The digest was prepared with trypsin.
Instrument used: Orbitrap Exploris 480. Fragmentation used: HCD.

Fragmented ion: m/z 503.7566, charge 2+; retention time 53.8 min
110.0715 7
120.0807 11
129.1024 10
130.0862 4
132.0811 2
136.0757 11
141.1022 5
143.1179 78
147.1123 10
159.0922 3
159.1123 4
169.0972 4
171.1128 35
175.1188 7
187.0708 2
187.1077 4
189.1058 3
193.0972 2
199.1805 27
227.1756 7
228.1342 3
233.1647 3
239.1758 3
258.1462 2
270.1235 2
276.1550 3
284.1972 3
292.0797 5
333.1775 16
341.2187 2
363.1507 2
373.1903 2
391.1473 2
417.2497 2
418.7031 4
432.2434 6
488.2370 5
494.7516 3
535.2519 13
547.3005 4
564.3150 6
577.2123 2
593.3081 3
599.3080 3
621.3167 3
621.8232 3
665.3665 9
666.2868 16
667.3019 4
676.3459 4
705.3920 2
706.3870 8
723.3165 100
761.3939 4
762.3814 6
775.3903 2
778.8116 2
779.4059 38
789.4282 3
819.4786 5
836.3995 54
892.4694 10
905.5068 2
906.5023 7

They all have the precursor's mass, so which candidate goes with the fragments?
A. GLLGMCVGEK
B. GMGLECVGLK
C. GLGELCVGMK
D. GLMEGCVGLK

A, namely GLLGMCVGEK.

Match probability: 99%
Ion assignments:
y(1)-H2O	129.1024
y(1)-NH3	130.0862
a(2)	143.1179
y(1)	147.1123
b(2)	171.1128
int(GE)	187.0708
int(LL-CO)	199.1805
int(LL)	227.1756
y(2)-H2O	258.1462
y(2)	276.1550
b(3)	284.1972
int(GMC)	292.0797
y(3)	333.1775
b(4)	341.2187
int(GMCV)	391.1473
y(8) 2+	418.7031
y(4)	432.2434
p-H2O 2+	494.7516
y(5)	535.2519
y(6)	666.2868
y(7)	723.3165
y(8)	836.3995